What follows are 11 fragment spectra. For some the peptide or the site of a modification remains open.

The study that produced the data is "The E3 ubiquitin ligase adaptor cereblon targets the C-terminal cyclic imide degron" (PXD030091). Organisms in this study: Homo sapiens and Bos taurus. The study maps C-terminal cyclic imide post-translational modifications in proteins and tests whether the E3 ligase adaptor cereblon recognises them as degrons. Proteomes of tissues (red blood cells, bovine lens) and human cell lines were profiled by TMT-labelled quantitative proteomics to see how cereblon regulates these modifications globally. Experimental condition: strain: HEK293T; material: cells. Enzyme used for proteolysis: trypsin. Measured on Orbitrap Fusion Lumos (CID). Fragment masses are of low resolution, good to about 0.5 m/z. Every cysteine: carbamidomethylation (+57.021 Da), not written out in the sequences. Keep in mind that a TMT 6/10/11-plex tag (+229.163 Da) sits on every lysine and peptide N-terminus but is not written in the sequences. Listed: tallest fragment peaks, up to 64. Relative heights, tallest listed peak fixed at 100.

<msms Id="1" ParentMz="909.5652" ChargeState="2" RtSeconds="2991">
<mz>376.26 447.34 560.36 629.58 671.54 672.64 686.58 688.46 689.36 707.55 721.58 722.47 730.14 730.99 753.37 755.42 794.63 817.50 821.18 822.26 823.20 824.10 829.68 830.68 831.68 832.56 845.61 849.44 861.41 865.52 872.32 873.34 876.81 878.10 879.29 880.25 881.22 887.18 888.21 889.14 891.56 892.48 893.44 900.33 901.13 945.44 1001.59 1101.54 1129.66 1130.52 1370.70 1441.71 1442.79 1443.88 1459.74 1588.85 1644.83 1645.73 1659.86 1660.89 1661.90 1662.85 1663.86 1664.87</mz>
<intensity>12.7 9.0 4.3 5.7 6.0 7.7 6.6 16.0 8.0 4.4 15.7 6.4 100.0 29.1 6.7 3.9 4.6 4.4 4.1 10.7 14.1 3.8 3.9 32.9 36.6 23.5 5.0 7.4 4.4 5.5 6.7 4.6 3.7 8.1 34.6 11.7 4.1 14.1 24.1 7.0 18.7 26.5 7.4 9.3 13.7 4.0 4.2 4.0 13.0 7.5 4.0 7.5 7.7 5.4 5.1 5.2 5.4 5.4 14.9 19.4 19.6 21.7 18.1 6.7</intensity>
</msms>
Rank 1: EKRQEQIAK as its M+1 isotope - very strong
Cleavages seen: 7 of 8
Fragment ions: 376.26: y1; 447.34: y2; 560.36: y3; 817.50: y5; 945.44: y6; 730.14: y8++; 1129.66: b5; 1370.70: b7; 1441.71: b8; 671.54: y4-NH3; 688.46: y4 or a2; 900.33: p-H2O++; 1130.52: b5 13C; 1442.79: b8 13C

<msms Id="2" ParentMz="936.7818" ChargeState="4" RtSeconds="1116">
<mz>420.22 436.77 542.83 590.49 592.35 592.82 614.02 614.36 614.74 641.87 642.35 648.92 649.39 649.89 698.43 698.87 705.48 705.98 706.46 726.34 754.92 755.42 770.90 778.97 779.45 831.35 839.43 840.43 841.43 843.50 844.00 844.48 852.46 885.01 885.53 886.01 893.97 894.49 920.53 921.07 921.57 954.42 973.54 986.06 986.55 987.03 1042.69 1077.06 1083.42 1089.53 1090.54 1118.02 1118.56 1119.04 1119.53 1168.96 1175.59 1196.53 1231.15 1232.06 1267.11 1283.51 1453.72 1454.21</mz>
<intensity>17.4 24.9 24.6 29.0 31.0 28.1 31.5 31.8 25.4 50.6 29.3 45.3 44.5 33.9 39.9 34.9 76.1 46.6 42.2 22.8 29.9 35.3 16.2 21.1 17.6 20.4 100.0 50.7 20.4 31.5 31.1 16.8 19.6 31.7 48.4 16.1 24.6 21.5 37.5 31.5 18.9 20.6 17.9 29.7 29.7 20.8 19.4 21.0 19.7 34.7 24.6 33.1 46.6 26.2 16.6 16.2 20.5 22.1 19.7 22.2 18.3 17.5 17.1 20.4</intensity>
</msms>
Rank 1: AELLGFLTHALLGDSLAAEYLILHLISTVYTR as its M+1 isotope - moderate
Fragment ions: 726.34: y6; 839.43: y7; 420.22: y7++; 1089.53: y9; 1118.56: y20++; 1231.15: y22++; 1267.11: y23++; 973.54: b7; 641.87: b10++; 698.43: b11++; 755.42: b12++; 1077.06: b19++; 840.43: y7 13C; 1090.54: y9 13C

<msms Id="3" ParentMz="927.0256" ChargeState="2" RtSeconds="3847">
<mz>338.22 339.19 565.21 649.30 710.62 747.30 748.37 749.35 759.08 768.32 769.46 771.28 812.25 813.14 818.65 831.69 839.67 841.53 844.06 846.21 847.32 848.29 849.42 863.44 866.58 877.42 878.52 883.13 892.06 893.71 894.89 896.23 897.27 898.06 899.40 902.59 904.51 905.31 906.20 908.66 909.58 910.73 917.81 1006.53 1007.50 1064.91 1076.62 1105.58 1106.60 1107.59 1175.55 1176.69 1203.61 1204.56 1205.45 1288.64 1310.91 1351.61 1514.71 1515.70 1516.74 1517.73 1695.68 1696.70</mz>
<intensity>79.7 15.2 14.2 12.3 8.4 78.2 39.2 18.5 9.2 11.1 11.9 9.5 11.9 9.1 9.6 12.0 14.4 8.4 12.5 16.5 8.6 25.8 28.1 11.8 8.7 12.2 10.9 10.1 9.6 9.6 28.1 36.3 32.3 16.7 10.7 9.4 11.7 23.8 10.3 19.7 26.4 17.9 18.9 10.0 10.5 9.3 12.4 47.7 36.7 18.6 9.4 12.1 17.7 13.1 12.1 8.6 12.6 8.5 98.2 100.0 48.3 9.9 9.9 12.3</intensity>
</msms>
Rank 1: ATVMDVKPVDYR as its M+1 isotope - very strong
Cleavages seen: 5 of 11; Protein's organism: Homo sapiens
Fragment ions: 338.22: y2; 649.30: y5; 1006.53: y6; 1105.58: y7; 1351.61: y9; 747.30: b5; 1203.61: b7; 1514.71: b10; 748.37: b5 13C; 1106.60: y7 13C; 1204.56: b7 13C; 1515.70: b10 13C

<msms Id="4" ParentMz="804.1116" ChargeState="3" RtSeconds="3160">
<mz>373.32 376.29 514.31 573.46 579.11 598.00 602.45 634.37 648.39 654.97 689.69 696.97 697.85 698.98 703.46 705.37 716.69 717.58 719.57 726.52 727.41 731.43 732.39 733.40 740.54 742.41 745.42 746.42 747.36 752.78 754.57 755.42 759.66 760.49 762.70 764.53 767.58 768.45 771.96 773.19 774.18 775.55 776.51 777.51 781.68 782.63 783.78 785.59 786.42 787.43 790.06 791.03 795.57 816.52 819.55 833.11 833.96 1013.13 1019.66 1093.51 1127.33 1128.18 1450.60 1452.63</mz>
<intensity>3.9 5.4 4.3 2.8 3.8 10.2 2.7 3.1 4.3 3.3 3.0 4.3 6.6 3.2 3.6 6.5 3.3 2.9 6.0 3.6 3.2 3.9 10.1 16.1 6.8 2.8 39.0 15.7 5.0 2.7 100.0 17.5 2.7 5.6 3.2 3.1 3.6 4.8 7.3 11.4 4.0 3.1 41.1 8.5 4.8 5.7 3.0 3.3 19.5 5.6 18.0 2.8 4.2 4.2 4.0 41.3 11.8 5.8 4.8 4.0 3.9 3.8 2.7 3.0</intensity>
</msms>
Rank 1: KQAEETYENIPGQSK as its M+1 isotope - moderate
Fragment ions: 376.29: y1; 648.39: y4; 745.42: y5; 786.42: b3; 654.97: b7++; 719.57: b8++; 776.51: b9++; 833.11: b10++; 768.45: b3-H2O; 746.42: y5 13C; 787.43: b3 13C

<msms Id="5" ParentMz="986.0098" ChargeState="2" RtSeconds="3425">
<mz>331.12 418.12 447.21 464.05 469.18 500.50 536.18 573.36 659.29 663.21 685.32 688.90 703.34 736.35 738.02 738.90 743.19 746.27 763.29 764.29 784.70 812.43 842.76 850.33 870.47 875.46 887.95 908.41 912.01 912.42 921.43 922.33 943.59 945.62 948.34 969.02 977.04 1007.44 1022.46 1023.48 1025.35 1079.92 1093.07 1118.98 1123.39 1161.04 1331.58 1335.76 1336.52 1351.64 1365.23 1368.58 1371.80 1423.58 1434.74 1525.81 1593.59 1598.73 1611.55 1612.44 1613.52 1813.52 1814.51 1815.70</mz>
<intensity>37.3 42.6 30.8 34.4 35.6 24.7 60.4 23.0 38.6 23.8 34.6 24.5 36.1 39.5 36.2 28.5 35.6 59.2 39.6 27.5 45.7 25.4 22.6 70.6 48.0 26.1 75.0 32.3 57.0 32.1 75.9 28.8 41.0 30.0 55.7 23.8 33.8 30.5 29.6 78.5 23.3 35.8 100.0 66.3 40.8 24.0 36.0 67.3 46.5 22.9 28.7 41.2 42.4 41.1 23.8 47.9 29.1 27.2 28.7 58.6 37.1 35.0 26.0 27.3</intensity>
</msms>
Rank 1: ESTGNMVTGQTVCK as its M+1 isotope - very strong
Cleavages seen: 7 of 13; Protein's organism: Homo sapiens
Fragment ions: 536.18: y2; 736.35: y4; 921.43: y6; 1022.46: y7; 1423.58: y11; 763.29: y12++; 1611.55: y13; 948.34: b7; 1434.74: b12; 331.12: a1; 418.12: a2; 922.33: y6 13C

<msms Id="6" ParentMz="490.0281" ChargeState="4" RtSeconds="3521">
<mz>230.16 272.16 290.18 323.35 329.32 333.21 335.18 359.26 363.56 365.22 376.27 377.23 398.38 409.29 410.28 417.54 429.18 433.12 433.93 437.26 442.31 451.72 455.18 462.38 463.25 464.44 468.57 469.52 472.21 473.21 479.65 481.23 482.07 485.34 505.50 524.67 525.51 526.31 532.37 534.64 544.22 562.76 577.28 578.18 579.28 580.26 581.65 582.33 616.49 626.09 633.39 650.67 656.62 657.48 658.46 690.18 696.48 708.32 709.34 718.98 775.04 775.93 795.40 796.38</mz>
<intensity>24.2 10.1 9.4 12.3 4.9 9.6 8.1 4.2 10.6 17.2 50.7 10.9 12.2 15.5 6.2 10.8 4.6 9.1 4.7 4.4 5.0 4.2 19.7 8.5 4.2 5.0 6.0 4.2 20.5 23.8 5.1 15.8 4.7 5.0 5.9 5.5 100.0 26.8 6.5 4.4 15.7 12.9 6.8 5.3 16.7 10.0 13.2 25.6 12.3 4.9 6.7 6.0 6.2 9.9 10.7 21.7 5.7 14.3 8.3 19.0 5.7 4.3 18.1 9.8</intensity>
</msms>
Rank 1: RRNYMPLAFSDK as its M+1 isotope - very strong
Cleavages seen: 4 of 11
Fragment ions: 376.27: y1; 455.18: y6++; 616.49: b8++; 690.18: b9++; 359.26: y1-NH3; 525.51: b2-NH3; 708.32: y10++ or y4-NH3; 377.23: y1 13C; 526.31: b2-NH3 13C

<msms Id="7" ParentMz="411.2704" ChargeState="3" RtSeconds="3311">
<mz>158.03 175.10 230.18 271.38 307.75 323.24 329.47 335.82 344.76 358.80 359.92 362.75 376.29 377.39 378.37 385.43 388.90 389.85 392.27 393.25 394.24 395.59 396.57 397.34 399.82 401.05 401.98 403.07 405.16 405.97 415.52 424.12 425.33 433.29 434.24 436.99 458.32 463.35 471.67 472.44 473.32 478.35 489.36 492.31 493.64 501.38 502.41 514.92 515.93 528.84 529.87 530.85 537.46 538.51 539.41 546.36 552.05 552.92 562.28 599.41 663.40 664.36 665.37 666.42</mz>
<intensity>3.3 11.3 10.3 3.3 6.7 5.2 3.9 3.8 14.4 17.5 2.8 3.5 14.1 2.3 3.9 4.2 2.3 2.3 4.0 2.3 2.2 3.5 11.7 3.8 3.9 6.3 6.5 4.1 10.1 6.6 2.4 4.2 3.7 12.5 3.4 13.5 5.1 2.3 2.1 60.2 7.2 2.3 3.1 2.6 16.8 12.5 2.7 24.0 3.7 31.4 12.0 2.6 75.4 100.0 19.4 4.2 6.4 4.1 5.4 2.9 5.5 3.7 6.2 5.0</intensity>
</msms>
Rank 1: DVAKALR as its M+1 isotope - strong
Cleavages seen: 5 of 6
Fragment ions: 344.76: b1; 514.92: b3; 436.99: b4++; 472.44: b5++; 528.84: b6++; 358.80: y3 or y4++; 515.93: b3 13C

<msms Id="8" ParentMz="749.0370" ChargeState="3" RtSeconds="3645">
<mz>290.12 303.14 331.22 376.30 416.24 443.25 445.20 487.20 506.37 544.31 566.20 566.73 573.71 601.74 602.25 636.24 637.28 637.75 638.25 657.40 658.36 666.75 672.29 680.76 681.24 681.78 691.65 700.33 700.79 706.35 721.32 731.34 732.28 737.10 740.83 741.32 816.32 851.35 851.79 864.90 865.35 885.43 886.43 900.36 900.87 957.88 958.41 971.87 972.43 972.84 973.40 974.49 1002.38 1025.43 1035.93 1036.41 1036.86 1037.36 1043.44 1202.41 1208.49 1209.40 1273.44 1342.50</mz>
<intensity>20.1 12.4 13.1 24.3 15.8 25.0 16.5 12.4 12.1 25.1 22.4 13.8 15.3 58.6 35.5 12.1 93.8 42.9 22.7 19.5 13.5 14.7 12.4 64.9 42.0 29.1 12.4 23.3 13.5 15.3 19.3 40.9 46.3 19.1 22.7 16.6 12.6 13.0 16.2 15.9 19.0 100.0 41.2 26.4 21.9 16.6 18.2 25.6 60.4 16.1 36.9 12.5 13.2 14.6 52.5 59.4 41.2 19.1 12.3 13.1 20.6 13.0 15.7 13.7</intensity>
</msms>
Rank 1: AASAAAASAAAASAASGSPGPGEGSA - very weak
Fragment ions: 1202.41: y15; 1273.44: y16; 972.43: b10; 1043.44: b11; 601.74: b13++; 637.28: b14++; 865.35: b20++; 672.29: b6 or b15++

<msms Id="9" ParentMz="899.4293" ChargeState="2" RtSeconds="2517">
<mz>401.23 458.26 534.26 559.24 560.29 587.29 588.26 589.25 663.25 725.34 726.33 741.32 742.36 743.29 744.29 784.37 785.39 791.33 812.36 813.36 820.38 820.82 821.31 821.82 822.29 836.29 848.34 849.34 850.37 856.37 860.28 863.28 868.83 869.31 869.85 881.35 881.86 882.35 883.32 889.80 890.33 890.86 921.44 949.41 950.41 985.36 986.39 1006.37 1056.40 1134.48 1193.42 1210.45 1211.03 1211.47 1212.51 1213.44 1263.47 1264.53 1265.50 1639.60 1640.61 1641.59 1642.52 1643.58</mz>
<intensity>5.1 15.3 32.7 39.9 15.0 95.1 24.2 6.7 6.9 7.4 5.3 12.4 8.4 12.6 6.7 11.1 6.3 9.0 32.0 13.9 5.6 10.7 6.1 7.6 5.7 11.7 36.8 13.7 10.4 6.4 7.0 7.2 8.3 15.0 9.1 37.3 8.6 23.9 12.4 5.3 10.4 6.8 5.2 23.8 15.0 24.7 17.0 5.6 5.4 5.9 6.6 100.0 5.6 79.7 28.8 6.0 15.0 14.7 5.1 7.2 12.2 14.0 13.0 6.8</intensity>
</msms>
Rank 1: GGGGEPGAHGGAESGASGR as its M+1 isotope - very strong
Cleavages seen: 9 of 18; Protein's organism: Homo sapiens
Fragment ions: 534.26: y6; 663.25: y7; 791.33: y9; 848.34: y10; 985.36: y11; 1056.40: y12; 1210.45: y14; 401.23: b3; 458.26: b4; 587.29: b5; 741.32: b7; 812.36: b8; 949.41: b9; 1006.37: b10; 1134.48: b12; 1263.47: b13; 1193.42: y14-NH3; 559.24: a5; 784.37: a8; 921.44: a9; 889.80: p-H2O++; 588.26: b5 13C; 813.36: b8 13C; 849.34: y10 13C; 950.41: b9 13C; 986.39: y11 13C; 1264.53: b13 13C

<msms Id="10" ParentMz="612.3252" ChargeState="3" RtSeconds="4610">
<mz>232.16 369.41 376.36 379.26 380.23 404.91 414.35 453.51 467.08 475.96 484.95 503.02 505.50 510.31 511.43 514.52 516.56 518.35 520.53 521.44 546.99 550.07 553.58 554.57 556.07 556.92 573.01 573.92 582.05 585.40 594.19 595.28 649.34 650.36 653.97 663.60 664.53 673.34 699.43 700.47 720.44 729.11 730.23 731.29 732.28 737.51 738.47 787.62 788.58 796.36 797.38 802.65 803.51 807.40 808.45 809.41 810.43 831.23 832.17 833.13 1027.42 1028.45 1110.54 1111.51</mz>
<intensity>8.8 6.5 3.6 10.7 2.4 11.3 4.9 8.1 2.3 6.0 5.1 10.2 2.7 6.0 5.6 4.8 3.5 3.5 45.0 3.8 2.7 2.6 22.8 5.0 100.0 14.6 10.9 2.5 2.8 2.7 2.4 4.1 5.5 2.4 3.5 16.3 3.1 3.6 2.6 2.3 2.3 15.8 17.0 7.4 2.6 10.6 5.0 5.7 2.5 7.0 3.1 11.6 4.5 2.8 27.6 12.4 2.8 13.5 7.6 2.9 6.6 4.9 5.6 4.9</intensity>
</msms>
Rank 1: NYMVAPVTGNDVGIR - weak
Fragment ions: 673.34: y6; 730.23: y7; 831.23: y8; 1027.42: y10; 808.45: b5; 404.91: b5++; 503.02: b7++; 553.58: b8++; 573.01: b9-H2O++; 731.29: y7 13C; 809.41: b5 13C; 832.17: y8 13C; 1028.45: y10 13C

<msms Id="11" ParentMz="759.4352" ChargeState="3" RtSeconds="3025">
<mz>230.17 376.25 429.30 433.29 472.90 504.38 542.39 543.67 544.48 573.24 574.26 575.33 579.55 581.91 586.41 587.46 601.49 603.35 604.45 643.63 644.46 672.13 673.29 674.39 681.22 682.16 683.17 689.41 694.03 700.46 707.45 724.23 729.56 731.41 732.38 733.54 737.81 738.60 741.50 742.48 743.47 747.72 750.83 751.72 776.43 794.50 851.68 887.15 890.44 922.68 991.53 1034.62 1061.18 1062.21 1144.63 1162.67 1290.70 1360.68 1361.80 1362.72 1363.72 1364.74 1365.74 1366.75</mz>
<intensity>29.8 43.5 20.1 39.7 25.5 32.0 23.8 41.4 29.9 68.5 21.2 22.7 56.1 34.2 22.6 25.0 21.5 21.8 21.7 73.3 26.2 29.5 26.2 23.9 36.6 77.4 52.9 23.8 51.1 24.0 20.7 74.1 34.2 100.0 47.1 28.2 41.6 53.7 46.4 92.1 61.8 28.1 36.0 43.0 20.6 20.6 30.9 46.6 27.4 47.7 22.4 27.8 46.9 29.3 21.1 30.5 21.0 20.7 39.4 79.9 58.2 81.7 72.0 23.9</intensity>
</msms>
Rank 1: KSAAQAAAQTNSNAAGK - very strong
Cleavages seen: 11 of 16; Cleavage: one end was not made by the enzyme
Fragment ions: 376.25: y1; 433.29: y2; 504.38: y3; 575.33: y4; 689.41: y5; 776.43: y6; 890.44: y7; 991.53: y8; 587.46: b1; 472.90: b5++; 579.55: b8++; 643.63: b9++; 694.03: b10++; 750.83: b11++; 794.50: b12++; 851.68: b13++; 887.15: b14++; 922.68: b15++